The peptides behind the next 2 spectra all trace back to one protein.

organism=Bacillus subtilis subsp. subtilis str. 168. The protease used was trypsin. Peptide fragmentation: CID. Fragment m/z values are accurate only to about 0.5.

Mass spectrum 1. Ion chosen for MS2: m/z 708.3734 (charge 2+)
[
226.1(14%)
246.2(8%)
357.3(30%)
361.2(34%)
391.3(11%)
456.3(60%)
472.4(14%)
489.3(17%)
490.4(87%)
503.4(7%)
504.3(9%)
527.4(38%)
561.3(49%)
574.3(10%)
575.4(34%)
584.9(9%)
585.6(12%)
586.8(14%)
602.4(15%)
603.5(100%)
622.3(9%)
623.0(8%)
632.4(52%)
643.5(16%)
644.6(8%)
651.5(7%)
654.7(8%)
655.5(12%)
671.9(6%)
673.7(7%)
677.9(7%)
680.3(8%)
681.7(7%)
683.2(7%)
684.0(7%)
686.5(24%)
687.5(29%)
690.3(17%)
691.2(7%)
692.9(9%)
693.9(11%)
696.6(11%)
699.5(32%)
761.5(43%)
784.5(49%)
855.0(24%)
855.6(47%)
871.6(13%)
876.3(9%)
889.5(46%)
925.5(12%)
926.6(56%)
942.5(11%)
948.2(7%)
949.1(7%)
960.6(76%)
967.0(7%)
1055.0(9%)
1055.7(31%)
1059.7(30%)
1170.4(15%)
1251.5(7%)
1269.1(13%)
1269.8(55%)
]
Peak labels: 226.1 b(2)-H2O, 246.2 y(2), 357.3 b(3), 361.2 y(3), 456.3 b(4), 490.4 y(4), 527.4 b(5), 561.3 y(5), 586.8 y(11)++, 632.4 y(6), 643.5 y(12)++, 655.5 b(6), 699.5 p-H2O++, 761.5 y(7), 784.5 b(7), 855.6 b(8), 871.6 y(8)-H2O, 889.5 y(8), 926.6 b(9), 942.5 y(9)-H2O, 960.6 y(9), 1055.7 b(10), 1059.7 y(10), 1269.8 b(12)
Putative peptide: (carb)-SILVAQEAAEDVK
Assignment confidence: good
Runners-up: none

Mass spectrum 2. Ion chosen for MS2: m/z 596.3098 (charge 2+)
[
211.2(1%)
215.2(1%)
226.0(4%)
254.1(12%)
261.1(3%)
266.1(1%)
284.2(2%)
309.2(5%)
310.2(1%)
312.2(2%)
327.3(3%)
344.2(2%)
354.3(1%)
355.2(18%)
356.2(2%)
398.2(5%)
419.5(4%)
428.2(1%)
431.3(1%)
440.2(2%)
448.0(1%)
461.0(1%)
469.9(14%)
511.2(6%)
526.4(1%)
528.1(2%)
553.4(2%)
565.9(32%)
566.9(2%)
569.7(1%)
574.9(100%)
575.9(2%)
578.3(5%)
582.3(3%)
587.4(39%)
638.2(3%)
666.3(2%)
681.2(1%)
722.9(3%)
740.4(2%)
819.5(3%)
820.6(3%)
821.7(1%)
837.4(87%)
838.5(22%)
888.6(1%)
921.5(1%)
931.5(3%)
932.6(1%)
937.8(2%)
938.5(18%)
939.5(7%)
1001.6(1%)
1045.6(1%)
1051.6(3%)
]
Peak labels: 226.0 a(2), 254.1 b(2), 261.1 y(2), 327.3 a(3), 355.2 b(3), 356.2 b(3) M+1, 398.2 y(3), 469.9 y(8)++, 511.2 y(4), 587.4 p-H2O++, 740.4 y(6), 837.4 y(7), 838.5 y(7) M+1, 931.5 b(8), 932.6 b(8) M+1, 938.5 y(8), 939.5 y(8) M+1, 1051.6 y(9)
Putative peptide: (carb)-PLTPNDIHNK
Assignment confidence: good
Runners-up: none

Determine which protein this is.
Septum site-determining protein DivIVA (divIVA, P71021).

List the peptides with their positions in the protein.
PLTPNDIHNK (2-11), SILVAQEAAEDVK (70-82).

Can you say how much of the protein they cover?
Coverage 14% (23/164 residues).